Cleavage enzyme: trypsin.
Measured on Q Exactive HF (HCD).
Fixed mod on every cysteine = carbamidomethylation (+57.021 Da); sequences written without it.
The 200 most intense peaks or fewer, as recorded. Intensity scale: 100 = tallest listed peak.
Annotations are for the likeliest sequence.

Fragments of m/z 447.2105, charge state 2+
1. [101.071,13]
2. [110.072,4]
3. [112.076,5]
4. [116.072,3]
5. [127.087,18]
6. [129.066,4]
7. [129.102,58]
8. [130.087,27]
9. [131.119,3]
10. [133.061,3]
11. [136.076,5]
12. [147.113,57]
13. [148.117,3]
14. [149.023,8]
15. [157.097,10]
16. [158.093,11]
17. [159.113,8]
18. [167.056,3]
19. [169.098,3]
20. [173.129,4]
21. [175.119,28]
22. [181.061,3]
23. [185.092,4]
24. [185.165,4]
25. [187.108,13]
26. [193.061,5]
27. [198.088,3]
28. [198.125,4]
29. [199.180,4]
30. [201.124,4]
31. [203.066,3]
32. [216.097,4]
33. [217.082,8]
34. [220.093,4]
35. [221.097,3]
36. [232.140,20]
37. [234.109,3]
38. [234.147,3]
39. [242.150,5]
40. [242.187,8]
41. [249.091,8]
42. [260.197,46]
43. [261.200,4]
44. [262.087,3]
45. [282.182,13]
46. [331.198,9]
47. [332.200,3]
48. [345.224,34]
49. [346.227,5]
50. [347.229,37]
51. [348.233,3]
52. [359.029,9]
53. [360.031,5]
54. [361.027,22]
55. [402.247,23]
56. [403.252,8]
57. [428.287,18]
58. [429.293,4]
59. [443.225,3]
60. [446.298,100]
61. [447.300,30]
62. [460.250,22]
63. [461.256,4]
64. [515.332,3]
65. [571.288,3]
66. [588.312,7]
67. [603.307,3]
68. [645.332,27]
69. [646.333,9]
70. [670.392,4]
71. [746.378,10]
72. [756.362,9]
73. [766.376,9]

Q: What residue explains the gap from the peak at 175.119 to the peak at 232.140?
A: It works out to 57.021, which fits glycine (G) (residue mass 57.021).

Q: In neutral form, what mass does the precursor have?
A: 892.406 Da, obtained as 2 × (m/z − 1.00728).

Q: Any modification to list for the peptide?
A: Yes, the following: oxidation on M1.

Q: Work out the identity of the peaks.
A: 175.119 [y1 +R], 232.140 [y2 +G], 345.224 [y3 +I], 460.250 [y4 +D], 588.312 [y5 +Q], 645.332 [y6 +G], 746.378 [y7 +T], 249.091 [b2 +M[+15.9949]T], 158.093 [y1-NH3], 443.225 [y4-NH3], 571.288 [y5-NH3], 185.092 [b2-CH4SO], 101.071 [Imm-Q], 346.227 [y3 M+1], 461.256 [y4 M+1], 646.333 [y6 M+1]

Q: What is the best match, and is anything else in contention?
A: M[+15.9949]TGQDIGR (prob. 99%)

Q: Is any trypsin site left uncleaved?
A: No missed cleavages.

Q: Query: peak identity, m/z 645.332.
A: m/z 645.332 is labelled y6, which refers to the last 6 residues (GQDIGR), charge 1+.